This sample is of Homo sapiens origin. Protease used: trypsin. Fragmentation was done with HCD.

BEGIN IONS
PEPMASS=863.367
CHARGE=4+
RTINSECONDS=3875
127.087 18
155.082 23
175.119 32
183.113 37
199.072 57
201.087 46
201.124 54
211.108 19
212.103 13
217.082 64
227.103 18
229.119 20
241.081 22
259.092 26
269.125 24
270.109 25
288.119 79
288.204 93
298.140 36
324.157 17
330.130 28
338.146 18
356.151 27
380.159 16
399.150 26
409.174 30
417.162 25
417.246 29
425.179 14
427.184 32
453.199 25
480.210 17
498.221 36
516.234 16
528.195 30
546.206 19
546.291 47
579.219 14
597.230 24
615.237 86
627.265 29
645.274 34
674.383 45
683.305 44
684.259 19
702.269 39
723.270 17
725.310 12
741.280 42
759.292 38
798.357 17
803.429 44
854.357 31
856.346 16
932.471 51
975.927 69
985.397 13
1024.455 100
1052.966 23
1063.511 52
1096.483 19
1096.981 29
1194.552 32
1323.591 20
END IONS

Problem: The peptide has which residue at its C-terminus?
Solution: Residue: arginine (R).

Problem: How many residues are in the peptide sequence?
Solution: A total of 33 residues.

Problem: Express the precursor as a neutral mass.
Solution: The calculation (m/z − 1.00728) × 4 returns 3449.439 Da.

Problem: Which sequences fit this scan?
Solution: EVSEAEPGGGSSGDSGPPEESGQEMMEEKEEIR
Assignment confidence: 0.99

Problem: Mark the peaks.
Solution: 127.087 internal-PG-CO; 155.082 internal-PG; 175.119 y1+; 199.072 internal-SE-H2O; 201.087 internal-EA; 201.124 a2+; 211.108 b2-H2O+; 212.103 internal-PGG; 217.082 internal-SE; 227.103 internal-EP; 229.119 b2+; 241.081 internal-EE-H2O; 259.092 internal-EE; 269.125 internal-PGGG; 270.109 internal-SEA-H2O; 288.119 internal-SEA; 288.204 y2+; 298.140 b3-H2O+; 324.157 internal-PPE; 330.130 internal-EAE; 417.162 internal-SEAE; 417.246 y3+; 427.184 b4-H2O+; 453.199 internal-PPEE; 498.221 b5-H2O+; 516.234 b5+; 546.291 y4+; 627.265 b6-H2O+; 645.274 b6+; 674.383 y5+; 683.305 y17+++; 798.357 y13++; 803.429 y6+; 932.471 y7+; 975.927 y16++; 1024.455 y17++; 1052.966 y18++; 1063.511 y8+; 1096.483 y19++; 1096.981 y19++ isotope; 1194.552 y9+; 1323.591 y10+

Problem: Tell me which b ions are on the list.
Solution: b2, b5 and b6.

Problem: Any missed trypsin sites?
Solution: 1, C-terminal to K29.